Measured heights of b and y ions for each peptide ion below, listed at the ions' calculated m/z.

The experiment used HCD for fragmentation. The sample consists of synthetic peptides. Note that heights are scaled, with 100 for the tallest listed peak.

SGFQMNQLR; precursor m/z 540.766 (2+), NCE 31
<pre>
(145.061 6) <b2>
(175.119 30) <y1>
(288.203 16) <y2>
(292.129 18) <b3>
(395.205 7) <y6++>
(416.262 12) <y3>
(420.188 10) <b4>
(468.740 12) <y7++>
(530.305 53) <y4>
(551.228 2) <b5>
(661.345 100) <y5>
(789.404 66) <y6>
(936.472 7) <y7>
(993.493 3) <y8>
</pre>

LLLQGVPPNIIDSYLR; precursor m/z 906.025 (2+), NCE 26
<pre>
(227.175 7) <b2>
(340.259 2) <b3>
(525.340 5) <b5>
(538.298 3) <y4>
(594.325 25) <y10++>
(624.408 14) <b6>
(736.399 1) <y13++>
(766.409 1) <y6>
(1090.589 3) <y9>
(1187.642 100) <y10>
(1286.710 2) <y11>
(1343.732 8) <y12>
(1471.790 1) <y13>
</pre>

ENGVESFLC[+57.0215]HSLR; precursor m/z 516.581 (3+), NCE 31
<pre>
(175.119 18) <y1>
(244.093 6) <b2>
(256.651 3) <y4++>
(288.203 9) <y2>
(301.114 3) <b3>
(336.666 12) <y5++>
(375.235 22) <y3>
(393.208 27) <y6++>
(466.742 29) <y7++>
(510.258 77) <y8++>
(512.294 34) <y4>
(574.779 100) <y9++>
(624.314 12) <y10++>
(652.824 34) <y11++>
(672.325 65) <y5>
(709.846 3) <y12++>
(785.409 36) <y6>
(932.477 12) <y7>
(1019.509 11) <y8>
(1148.552 9) <y9>
</pre>

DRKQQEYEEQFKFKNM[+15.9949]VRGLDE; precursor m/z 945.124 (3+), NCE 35
<pre>
(272.135 33) <b2>
(528.289 33) <b4>
(539.252 33) <b8++>
(589.294 33) <y5>
(603.773 67) <b9++>
(667.802 100) <b10++>
(676.853 33) <y11++>
(688.362 67) <y6>
(741.336 33) <b11++>
(785.390 100) <b6>
(805.384 100) <b12++>
(878.918 100) <b13++>
(942.966 33) <b14++>
(943.459 33) <y15++>
(948.453 33) <b7>
(949.441 100) <y8>
(1077.496 100) <b8>
(1206.539 67) <b9>
(1224.604 33) <y10>
(1334.597 33) <b10>
</pre>

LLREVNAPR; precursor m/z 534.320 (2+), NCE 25
<pre>
(175.119 65) <y1>
(227.175 24) <b2>
(272.172 34) <y2>
(343.209 19) <y3>
(383.277 43) <b3>
(421.236 35) <y7++>
(457.252 21) <y4>
(512.319 35) <b4>
(556.320 36) <y5>
(611.388 8) <b5>
(685.363 70) <y6>
(725.430 30) <b6>
(796.468 100) <b7>
(893.520 25) <b8>
</pre>

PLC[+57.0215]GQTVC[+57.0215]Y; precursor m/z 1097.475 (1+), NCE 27
<pre>
(211.144 10) <b2>
(342.112 26) <y2>
(371.175 70) <b3>
(428.196 21) <b4>
(441.180 7) <y3>
(542.228 5) <y4>
(556.255 100) <b5>
(657.302 71) <b6>
(670.286 7) <y5>
(727.308 5) <y6>
(756.371 77) <b7>
(887.339 17) <y7>
(916.402 32) <b8>
(1000.423 3) <y8>
</pre>

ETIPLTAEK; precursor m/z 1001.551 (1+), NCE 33
<pre>
(147.113 4) <y1>
(231.098 6) <b2>
(276.155 6) <y2>
(344.182 3) <b3>
(347.193 13) <y3>
(441.234 5) <b4>
(448.240 29) <y4>
(561.324 3) <y5>
(658.377 100) <y6>
(726.403 1) <b7>
(771.461 6) <y7>
</pre>

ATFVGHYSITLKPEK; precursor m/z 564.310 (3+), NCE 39
<pre>
(147.113 55) <y1>
(173.092 25) <b2>
(187.108 3) <y3++>
(251.155 3) <y4++>
(276.155 16) <y2>
(320.160 5) <b3>
(358.221 3) <y6++>
(373.208 100) <y3>
(501.303 20) <y4>
(608.340 7) <y10++>
(614.387 8) <y5>
(636.851 7) <y11++>
(686.385 10) <y12++>
(715.435 11) <y6>
(759.919 3) <y13++>
(828.519 4) <y7>
(863.405 4) <b8>
(915.551 15) <y8>
(1078.614 14) <y9>
</pre>

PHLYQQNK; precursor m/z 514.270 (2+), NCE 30
<pre>
(147.113 22) <y1>
(235.119 100) <b2>
(261.156 16) <y2>
(348.203 17) <b3>
(465.743 83) <y7++>
(511.266 4) <b4>
(517.273 9) <y4>
(639.325 3) <b5>
(680.336 47) <y5>
(767.383 3) <b6>
(793.420 81) <y6>
(930.479 17) <y7>
</pre>

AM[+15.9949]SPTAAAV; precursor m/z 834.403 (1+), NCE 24
<pre>
(219.080 2) <b2>
(306.112 3) <b3>
(403.165 2) <b4>
(504.212 10) <b5>
(529.298 51) <y6>
(575.249 39) <b6>
(616.330 36) <y7>
(646.286 91) <b7>
(717.324 100) <b8>
(763.365 1) <y8>
</pre>

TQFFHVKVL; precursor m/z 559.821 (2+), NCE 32
<pre>
(132.102 20) <y1>
(230.114 100) <b2>
(231.170 22) <y2>
(298.200 2) <y5++>
(359.265 25) <y3>
(371.734 2) <y6++>
(377.182 21) <b3>
(444.740 6) <b7++>
(445.268 6) <y7++>
(458.334 9) <y4>
(494.274 16) <b8++>
(524.250 4) <b4>
(595.393 22) <y5>
(661.309 21) <b5>
(742.461 15) <y6>
(760.378 26) <b6>
(888.473 33) <b7>
(889.529 40) <y7>
(987.541 4) <b8>
</pre>

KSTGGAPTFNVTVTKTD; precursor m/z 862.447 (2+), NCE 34
<pre>
(216.134 22) <b2>
(235.092 22) <y2>
(317.182 7) <b3>
(363.187 81) <y3>
(431.225 11) <b5>
(464.235 74) <y4>
(481.241 30) <b10++>
(502.262 100) <b6>
(530.775 15) <b11++>
(563.304 22) <y5>
(581.299 22) <b12++>
(599.315 15) <b7>
(611.819 4) <y11++>
(664.351 30) <y6>
(681.357 4) <b14++>
(700.362 33) <b8>
(745.404 4) <b15++>
(763.420 7) <y7>
(795.928 15) <b16++>
(847.431 41) <b9>
(877.463 11) <y8>
(961.474 67) <b10>
(1024.531 4) <y9>
(1060.542 30) <b11>
(1125.579 4) <y10>
(1161.590 26) <b12>
(1222.631 30) <y11>
(1260.658 22) <b13>
(1361.706 7) <b14>
</pre>

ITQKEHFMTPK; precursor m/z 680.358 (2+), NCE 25
<pre>
(147.113 17) <y1>
(215.139 21) <b2>
(244.166 100) <y2>
(345.213 36) <y3>
(476.254 7) <y4>
(509.263 11) <y8++>
(558.779 10) <b9++>
(573.292 44) <y9++>
(600.335 22) <b5>
(607.305 7) <b10++>
(623.322 18) <y5>
(623.816 95) <y10++>
(737.394 19) <b6>
(760.381 29) <y6>
(884.462 13) <b7>
(889.424 45) <y7>
(1015.503 27) <b8>
(1017.519 39) <y8>
(1116.551 73) <b9>
(1145.577 22) <y9>
</pre>